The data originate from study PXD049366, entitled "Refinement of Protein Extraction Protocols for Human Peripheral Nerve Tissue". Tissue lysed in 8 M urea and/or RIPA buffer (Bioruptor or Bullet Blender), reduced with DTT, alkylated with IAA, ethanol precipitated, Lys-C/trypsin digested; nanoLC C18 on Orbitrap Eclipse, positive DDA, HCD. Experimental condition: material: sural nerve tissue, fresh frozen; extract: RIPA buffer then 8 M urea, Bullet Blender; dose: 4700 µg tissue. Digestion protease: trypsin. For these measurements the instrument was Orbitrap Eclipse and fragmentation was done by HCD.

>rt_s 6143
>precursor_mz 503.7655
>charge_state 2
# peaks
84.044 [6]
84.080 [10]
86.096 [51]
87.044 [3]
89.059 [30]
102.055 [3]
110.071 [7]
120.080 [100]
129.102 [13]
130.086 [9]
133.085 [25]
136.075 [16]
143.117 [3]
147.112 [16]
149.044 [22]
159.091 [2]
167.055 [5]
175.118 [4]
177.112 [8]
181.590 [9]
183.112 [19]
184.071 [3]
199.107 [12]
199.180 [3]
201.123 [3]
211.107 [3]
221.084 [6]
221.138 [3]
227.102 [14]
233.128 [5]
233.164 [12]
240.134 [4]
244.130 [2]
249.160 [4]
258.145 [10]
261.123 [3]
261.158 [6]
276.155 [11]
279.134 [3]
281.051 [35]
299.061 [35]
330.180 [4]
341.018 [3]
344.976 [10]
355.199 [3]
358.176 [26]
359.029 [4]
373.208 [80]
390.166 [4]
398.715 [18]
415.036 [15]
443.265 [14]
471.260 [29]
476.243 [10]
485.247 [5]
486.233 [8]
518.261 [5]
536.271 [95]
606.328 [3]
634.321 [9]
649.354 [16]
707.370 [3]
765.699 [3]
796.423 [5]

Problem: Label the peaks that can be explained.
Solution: y1 +K = 147.11 | y2 +E = 276.16 | y3 +P = 373.21 | y4 +Y = 536.27 | y5 +L = 649.35 | y6 +F = 796.42 | y6²⁺ = 398.72 | b2 +(pyro)-QV = 211.11 | b3 +F = 358.18 | b4 +L = 471.26 | b5 +Y = 634.32 | y1-H2O = 129.10 | y1-NH3 = 130.09 | y2-H2O = 258.15 | y3-H2O = 355.20 | y4-H2O = 518.26 | a1 = 84.04 | a2 = 183.11 | a3 = 330.18 | a4 = 443.27 | a5 = 606.33 | int PE-CO = 199.11 | int PE = 227.10 | int YP-CO = 233.13 | int FL-CO = 233.16 | int YP = 261.12 | int FL = 261.16 | int YPE = 390.17 | imm K-NH3 = 84.08 | imm L/I = 86.10 | imm E = 102.06 | imm F = 120.08 | imm Y = 136.08

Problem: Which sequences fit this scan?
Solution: (pyro)-QVFLYPEK
Chance of being right: 0.99